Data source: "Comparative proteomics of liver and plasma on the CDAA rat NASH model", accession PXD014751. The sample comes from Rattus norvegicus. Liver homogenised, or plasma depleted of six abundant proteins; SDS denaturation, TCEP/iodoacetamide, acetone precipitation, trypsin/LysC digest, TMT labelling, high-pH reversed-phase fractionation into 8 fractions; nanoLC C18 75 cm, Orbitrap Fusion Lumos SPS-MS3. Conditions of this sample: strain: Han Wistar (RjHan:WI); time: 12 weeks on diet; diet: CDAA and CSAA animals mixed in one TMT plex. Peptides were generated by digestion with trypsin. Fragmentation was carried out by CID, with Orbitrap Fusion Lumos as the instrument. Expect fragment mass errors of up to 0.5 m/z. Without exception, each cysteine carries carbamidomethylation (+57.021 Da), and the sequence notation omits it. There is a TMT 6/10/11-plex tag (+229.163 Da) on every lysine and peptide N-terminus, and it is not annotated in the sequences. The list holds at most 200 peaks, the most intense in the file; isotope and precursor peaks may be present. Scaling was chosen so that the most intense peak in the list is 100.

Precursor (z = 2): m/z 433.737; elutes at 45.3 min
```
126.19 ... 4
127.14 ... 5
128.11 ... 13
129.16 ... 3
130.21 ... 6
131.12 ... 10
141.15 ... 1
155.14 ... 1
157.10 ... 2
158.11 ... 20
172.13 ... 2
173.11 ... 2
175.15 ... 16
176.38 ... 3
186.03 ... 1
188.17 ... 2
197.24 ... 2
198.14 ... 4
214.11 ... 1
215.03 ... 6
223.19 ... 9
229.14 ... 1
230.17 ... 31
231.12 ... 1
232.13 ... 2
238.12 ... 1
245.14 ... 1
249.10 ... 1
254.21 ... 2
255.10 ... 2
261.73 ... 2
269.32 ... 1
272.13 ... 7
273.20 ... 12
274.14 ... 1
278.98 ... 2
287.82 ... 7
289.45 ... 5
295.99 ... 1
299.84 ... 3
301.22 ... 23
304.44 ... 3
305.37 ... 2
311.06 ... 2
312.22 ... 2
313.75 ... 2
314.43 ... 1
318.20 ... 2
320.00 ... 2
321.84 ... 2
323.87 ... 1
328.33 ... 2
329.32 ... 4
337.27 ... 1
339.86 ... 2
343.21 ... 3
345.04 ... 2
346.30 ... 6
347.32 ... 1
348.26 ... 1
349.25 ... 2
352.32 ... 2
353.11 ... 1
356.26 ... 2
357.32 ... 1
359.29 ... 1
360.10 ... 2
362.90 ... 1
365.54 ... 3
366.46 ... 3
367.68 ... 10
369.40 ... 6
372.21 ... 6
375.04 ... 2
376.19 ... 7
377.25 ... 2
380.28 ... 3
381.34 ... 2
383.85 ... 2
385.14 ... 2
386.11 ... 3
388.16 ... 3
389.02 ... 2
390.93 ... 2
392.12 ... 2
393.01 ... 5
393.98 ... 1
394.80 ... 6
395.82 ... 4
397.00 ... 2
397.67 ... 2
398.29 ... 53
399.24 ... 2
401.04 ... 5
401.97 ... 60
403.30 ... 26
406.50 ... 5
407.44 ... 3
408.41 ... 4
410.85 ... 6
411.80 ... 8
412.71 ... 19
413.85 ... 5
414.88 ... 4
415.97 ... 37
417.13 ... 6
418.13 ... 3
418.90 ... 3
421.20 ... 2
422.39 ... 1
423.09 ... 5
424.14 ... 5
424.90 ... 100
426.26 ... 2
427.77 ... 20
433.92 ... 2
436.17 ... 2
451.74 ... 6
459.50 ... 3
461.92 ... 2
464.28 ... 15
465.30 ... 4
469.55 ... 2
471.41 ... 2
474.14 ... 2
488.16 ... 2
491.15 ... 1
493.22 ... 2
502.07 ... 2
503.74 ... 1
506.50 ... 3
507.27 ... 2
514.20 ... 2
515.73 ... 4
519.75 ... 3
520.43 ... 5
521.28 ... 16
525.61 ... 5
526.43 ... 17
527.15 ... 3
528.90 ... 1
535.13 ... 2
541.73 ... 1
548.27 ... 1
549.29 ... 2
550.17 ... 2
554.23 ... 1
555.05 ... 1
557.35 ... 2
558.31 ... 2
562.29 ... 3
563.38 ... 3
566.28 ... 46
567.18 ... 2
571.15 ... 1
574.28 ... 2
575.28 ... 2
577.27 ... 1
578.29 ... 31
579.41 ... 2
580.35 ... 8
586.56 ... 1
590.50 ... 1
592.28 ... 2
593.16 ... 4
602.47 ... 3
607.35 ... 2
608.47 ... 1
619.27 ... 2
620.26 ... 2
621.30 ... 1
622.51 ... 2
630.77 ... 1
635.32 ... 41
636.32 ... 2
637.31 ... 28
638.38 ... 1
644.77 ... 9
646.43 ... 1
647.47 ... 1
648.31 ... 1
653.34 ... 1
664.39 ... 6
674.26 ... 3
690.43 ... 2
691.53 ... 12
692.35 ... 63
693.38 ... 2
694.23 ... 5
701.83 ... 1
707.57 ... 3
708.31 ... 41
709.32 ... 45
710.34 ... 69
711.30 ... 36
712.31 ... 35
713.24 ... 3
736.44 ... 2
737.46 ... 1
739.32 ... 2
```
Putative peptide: AYGGGGR, probability 0.99
Intensity explained: 30% | Backbone bonds with an ion: 6 of 6 | Protein match: Pyruvate carboxylase, mitochondrial (Pc, P52873) | Location: 196-202 | Species: Rattus norvegicus | Order not shown by the fragments: none
Fragment ions: 424.90: precursor-H2O^2+; 692.35: b6; 566.28: y6; 635.32: b5; 578.29: b4; 403.30: y5; 301.22: b1; 158.11: y1-NH3; 521.28: b3; 175.15: y1; 464.28: b2; 273.20: a1; 465.30: b2 M+1; 549.29: y6-NH3; 579.41: b4 M+1; 693.38: b6 M+1; 636.32: b5 M+1; 567.18: y6 M+1